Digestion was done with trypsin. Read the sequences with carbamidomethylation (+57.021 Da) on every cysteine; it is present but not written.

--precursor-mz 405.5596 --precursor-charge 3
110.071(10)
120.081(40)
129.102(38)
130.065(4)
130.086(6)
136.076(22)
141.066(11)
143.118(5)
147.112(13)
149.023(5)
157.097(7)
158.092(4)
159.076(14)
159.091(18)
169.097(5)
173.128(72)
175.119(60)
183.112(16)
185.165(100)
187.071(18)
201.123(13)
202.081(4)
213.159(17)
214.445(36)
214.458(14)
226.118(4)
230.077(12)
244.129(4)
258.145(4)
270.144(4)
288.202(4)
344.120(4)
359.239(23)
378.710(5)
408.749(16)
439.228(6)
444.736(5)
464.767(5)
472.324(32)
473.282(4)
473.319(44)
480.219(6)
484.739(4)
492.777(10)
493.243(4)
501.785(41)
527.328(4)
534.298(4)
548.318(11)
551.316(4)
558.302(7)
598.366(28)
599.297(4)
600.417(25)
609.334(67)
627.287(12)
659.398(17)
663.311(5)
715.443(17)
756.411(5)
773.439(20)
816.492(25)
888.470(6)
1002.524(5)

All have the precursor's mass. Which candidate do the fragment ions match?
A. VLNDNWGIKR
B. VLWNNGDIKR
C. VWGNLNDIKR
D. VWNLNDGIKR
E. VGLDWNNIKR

VLNDNWGIKR, option A. Count the b and y ions that match: 9 for A, 4 for B, 2 for C, 3 for D and 3 for E.

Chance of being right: 99%
What each peak is: 158.092 is y_1-NH3; 159.091 is imm W; 175.119 is y_1; 185.165 is a_2; 213.159 is b_2; 344.120 is internal NDN; 378.710 is y_6-NH3++; 444.736 is y_7++; 473.319 is y_4; 493.243 is y_8-NH3++; 558.302 is y_9++; 659.398 is y_5; 756.411 is y_6-NH3; 773.439 is y_6; 888.470 is y_7; 1002.524 is y_8